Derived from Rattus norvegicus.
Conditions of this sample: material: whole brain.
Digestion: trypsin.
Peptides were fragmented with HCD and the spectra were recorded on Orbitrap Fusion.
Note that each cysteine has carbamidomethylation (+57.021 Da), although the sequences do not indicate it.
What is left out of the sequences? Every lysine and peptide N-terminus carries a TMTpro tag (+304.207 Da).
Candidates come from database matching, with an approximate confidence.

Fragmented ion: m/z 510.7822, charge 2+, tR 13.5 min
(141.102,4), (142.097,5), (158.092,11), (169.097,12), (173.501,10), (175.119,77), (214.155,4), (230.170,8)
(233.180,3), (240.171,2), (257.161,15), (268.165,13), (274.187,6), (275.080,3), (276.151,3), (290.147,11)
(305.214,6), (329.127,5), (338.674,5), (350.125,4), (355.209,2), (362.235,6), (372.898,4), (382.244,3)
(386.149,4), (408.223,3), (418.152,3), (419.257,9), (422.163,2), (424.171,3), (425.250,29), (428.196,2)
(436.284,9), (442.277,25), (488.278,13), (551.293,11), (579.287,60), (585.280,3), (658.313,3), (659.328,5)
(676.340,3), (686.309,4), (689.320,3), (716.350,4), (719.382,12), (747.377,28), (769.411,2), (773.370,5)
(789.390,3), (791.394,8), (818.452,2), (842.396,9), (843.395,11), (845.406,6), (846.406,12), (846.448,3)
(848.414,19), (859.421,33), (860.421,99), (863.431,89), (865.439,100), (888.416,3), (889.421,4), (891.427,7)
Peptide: GGCPAVR, probability 99%
Modified residues: only the fixed ones | Mass error: -0.8 ppm | Explained intensity: 38% | Bond coverage: 6 of 6 | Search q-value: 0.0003 | Observed mass: 1019.550 Da
Annotated peaks:
175.12  y1
274.19  y2
442.28  y4
659.33  y6
362.24  b1
419.26  b2
579.29  b3
676.34  b4
747.38  b5
846.45  b6
158.09  y1-NH3
257.16  y2-NH3
425.25  y4-NH3
585.28  y5-NH3
551.29  a3
719.38  a5
818.45  a6
268.17  internal-PAV
329.13  internal-CPA
386.15  internal-GCPA
428.20  internal-CPAV
305.21  cleaved tag